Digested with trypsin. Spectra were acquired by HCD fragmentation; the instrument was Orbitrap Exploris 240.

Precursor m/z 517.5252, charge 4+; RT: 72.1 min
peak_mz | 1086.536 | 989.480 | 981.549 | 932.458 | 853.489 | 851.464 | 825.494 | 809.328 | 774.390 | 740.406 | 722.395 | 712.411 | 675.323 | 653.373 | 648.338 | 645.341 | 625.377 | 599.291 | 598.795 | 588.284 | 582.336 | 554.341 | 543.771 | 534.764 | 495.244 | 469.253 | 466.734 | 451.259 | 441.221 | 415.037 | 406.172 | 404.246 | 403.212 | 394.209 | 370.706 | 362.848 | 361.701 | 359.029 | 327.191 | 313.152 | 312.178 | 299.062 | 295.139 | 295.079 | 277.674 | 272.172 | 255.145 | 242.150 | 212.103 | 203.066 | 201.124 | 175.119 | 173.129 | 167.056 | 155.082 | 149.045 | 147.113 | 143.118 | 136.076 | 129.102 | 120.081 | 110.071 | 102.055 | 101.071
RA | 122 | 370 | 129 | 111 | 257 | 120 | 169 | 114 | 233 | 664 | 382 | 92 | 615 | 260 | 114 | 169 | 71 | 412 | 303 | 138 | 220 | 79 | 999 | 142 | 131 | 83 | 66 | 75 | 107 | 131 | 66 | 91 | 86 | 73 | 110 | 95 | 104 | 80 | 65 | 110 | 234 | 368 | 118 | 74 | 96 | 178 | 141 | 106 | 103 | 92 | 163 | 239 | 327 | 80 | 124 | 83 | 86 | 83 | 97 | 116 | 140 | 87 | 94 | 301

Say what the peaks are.
543.771 -> y10(2+), 740.406 -> b8, 675.323 -> y5, 599.291 -> y11-NH3(2+), 722.395 -> b8-H2O, 989.480 -> y9, 173.129 -> int. SI-CO, 598.795 -> y11-H2O(2+), 101.071 -> immonium Q, 653.373 -> b7, 853.489 -> b9, 175.119 -> y1, 312.178 -> y2, 774.390 -> y6, 582.336 -> b6, 825.494 -> a9, 201.124 -> int. SI, 534.764 -> y10-H2O(2+), 120.081 -> immonium F, 588.284 -> y4, 495.244 -> y9(2+), 981.549 -> b10, 155.082 -> int. PG, 1086.536 -> y10, 932.458 -> y8, 313.152 -> int. PGGT, 370.706 -> b8(2+), 441.221 -> y3, 242.150 -> int. IQ, 361.701 -> b8-H2O(2+), 212.103 -> int. PGG, 362.848 -> y10(3+), 102.055 -> immonium E, 712.411 -> a8, 110.071 -> immonium H, 469.253 -> b5, 554.341 -> a6, 625.377 -> a7, 466.734 -> y8(2+), 327.191 -> b7(2+)

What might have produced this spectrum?
GGRPTLASIQPGGTVSFEHR - confident, 99%